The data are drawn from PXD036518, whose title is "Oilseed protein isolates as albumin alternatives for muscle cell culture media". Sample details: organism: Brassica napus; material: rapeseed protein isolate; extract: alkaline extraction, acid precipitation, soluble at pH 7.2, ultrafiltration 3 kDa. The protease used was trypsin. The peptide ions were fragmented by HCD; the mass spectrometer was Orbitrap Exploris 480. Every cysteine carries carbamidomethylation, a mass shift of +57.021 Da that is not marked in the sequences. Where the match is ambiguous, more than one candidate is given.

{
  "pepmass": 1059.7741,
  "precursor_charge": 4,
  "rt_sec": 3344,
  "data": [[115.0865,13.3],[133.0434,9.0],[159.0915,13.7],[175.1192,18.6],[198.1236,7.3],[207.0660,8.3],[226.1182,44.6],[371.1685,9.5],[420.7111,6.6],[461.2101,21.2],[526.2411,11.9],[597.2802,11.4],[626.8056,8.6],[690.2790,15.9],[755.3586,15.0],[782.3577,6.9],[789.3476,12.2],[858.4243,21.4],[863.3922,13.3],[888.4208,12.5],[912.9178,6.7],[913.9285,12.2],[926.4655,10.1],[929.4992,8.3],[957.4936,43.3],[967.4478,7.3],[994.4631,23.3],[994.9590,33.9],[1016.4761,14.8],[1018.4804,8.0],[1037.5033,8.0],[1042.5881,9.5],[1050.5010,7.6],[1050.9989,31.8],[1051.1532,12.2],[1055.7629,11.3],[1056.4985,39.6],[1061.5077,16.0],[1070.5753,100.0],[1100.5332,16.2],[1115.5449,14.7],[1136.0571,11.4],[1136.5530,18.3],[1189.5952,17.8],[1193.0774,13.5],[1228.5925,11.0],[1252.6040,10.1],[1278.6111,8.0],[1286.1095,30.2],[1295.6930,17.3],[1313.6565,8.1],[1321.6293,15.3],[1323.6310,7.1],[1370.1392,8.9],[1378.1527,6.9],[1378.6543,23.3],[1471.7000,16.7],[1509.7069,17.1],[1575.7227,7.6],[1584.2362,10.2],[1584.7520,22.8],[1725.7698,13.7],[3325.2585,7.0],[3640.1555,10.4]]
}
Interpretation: GSIRQNAMVLPQWNANANAVLYVTDGEAHVQVVNDNGDR
P(correct): 99%
Alternative assignments: none
Modifications: none; Elemental formula: C180H283N57O60S; Monoisotopic mass: 4235.0567 Da; Precursor error: +2.5 ppm; Explained intensity: 66%; Cleavages seen: 23 of 38; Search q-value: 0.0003; Precursor neutral mass: 4235.067 Da
Ion assignments: 175.1192 [y1 +R] | 461.2101 [y4 +NGD] | 690.2790 [y6 +ND] | 789.3476 [y7 +V] | 888.4208 [y8 +V] | 1016.4761 [y9 +Q] | 1115.5449 [y10 +V] | 1252.6040 [y11 +H] | 626.8056 [y11 2+] | 1323.6310 [y12 +A] | 1509.7069 [y14 +GE] | 755.3586 [y14 2+] | 1725.7698 [y16 +TD] | 863.3922 [y16 2+] | 912.9178 [y17 2+ +V] | 994.4631 [y18 2+ +Y] | 1050.9989 [y19 2+ +L] | 1100.5332 [y20 2+ +V] | 1136.0571 [y21 2+ +A] | 1193.0774 [y22 2+ +N] | 1228.5925 [y23 2+ +A] | 1378.1527 [y26 2+ +NAN] | 858.4243 [b8] | 957.4936 [b9 +V] | 1070.5753 [b10 +L] | 1295.6930 [b12 +PQ] | 926.4655 [b17 2+] | 420.7111 [b8-H2O 2+] | 929.4992 [a9] | 1042.5881 [a10] | 198.1236 [int PQ-CO] | 226.1182 [int PQ] | 371.1685 [int NANA] | 526.2411 [int PQWN] | 597.2802 [int PQWNA] | 159.0915 [immonium W] | 994.9590 [y18 2+ 13C] | 1136.5530 [y21 2+ 13C]